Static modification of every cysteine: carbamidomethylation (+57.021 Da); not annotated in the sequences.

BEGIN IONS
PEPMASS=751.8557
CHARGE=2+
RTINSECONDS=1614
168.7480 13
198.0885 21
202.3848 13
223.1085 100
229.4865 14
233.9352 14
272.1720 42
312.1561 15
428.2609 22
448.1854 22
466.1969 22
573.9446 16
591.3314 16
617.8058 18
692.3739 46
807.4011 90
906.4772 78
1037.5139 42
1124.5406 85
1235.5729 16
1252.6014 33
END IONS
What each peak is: 272.1720 [y2 +PR], 428.2609 [y4 +GV], 591.3314 [y5 +Y], 692.3739 [y6 +T], 807.4011 [y7 +D], 906.4772 [y8 +V], 1037.5139 [y9 +M], 1124.5406 [y10 +S], 1252.6014 [y11 +Q], 466.1969 [b4], 1235.5729 [y11-NH3], 617.8058 [y11-H2O++], 448.1854 [b4-H2O], 223.1085 [a2]
Proposed sequence: SYQSMVDTYGVPR
Confidence: very strong, 99%
Modified residues: none
Elemental formula: C65H99N17O22S
Calculated mass: 1501.6871 Da
Matched intensity: 86%
Bonds covered: 9 of 12
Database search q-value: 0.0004
Stretches of unproven order: S1-Y2, G10-V11, P12-R13

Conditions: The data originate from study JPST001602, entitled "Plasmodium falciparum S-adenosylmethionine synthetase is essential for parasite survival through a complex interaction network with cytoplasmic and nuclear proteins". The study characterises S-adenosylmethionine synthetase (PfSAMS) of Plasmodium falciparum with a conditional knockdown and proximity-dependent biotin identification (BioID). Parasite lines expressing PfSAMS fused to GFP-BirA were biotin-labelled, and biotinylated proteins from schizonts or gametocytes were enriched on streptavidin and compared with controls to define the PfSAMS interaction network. Recorded for this sample: organism: Plasmodium falciparum; strain: NF54; extract: streptavidin pull-down of biotinylated proteins; method: nanoLC-MS/MS Orbitrap Exploris 480 DDA positive mode. Protein digestion was performed with trypsin. Fragmentation technique: HCD.